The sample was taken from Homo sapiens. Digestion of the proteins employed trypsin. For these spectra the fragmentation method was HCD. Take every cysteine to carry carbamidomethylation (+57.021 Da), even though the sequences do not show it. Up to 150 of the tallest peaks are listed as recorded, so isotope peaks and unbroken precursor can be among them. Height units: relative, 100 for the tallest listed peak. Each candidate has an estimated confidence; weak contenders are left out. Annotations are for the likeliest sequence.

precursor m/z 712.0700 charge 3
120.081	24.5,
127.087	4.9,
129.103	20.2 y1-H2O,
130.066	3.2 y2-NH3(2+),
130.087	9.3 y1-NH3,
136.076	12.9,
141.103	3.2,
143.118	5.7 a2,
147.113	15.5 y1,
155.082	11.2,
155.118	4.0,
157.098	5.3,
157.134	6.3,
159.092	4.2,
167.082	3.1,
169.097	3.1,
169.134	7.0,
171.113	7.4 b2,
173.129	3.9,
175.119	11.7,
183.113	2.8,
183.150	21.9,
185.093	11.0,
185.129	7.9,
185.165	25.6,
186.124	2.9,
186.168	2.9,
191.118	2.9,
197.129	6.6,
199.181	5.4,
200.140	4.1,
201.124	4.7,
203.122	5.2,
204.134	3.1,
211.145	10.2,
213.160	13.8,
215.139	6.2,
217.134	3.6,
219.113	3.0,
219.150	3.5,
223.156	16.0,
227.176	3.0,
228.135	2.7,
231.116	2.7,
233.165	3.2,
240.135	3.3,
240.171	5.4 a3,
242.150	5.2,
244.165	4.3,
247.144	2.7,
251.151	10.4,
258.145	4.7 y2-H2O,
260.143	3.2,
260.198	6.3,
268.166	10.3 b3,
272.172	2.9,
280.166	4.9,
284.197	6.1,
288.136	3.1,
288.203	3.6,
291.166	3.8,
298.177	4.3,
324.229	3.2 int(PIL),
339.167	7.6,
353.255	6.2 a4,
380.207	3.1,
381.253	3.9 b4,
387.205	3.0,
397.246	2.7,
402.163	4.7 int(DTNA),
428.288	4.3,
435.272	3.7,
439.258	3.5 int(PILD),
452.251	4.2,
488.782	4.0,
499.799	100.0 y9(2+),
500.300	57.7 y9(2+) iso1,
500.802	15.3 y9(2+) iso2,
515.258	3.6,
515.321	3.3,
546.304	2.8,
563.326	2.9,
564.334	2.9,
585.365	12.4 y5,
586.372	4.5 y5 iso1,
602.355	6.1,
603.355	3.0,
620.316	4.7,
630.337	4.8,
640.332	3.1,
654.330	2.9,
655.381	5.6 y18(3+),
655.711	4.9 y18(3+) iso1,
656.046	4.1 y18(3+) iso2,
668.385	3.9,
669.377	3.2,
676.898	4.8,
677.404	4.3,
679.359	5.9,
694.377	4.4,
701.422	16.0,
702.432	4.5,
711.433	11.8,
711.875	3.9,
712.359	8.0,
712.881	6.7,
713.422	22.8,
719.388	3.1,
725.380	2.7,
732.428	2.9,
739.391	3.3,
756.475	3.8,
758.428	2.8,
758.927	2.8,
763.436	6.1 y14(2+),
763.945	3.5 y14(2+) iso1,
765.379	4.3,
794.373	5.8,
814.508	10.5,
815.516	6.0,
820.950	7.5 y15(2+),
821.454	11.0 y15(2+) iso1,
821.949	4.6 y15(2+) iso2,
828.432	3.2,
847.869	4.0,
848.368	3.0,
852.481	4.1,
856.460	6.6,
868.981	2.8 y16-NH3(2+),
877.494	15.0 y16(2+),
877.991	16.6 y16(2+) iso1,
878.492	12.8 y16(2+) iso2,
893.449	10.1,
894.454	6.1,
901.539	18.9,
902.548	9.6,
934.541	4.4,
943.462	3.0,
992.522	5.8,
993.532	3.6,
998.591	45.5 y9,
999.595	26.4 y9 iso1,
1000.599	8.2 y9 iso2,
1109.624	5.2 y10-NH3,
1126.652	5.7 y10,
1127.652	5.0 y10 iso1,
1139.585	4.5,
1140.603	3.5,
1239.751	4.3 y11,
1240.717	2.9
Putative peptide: IGPILDTNALQGEVKPVLQ(deam)K (prob. 90%)
Chemical formula: C96H164N24O30; Mass error: -7.7 ppm; Matched intensity: 43%; Species: Homo sapiens; Order not shown by the fragments: I1-G2, T7-A9, G12-K15, P16-Q19